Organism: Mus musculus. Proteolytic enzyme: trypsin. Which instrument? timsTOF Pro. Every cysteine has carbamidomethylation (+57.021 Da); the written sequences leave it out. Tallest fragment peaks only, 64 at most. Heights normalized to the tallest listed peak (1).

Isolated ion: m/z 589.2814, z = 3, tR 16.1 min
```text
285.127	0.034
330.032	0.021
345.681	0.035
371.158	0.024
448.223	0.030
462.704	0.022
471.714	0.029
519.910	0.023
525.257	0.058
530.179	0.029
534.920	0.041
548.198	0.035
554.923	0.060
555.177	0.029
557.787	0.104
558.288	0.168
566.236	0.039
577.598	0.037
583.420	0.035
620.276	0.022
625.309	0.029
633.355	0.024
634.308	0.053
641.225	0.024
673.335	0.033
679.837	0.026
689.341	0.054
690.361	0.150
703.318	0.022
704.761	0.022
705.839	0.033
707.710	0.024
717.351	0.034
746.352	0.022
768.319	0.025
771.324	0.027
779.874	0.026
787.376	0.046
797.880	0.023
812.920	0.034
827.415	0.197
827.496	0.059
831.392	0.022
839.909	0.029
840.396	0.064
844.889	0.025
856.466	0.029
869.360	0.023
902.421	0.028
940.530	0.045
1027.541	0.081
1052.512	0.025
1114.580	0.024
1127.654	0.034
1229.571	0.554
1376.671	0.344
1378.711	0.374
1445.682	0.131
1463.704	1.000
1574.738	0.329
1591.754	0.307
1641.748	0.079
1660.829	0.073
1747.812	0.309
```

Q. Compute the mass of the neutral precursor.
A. The value is 1764.822 Da, the product of (m/z − 1.00728) and 3.

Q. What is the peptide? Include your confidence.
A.
1. SSQSFDSSLHGAGSGVSR (prob. 99%)

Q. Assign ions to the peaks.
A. {"1463.704": "y15", "1229.571": "y13", "1376.671": "y14", "1574.738": "y16-NH3", "1591.754": "y16", "827.415": "y9", "690.361": "y8", "1445.682": "y15-H2O", "557.787": "y12(2+)", "1027.541": "y11", "787.376": "y16-H2O(2+)", "345.681": "y8(2+)", "285.127": "b3-H2O", "673.335": "y8-NH3", "839.909": "y17(2+)", "679.837": "y14-H2O(2+)", "1114.580": "y12", "831.392": "y17-NH3(2+)", "703.318": "b15(2+)"}

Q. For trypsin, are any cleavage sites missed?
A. No missed sites.

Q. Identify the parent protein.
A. SLAIN motif-containing protein 1 (Slain1, Q68FF7), residues 426 to 443.

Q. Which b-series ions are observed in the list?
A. b15.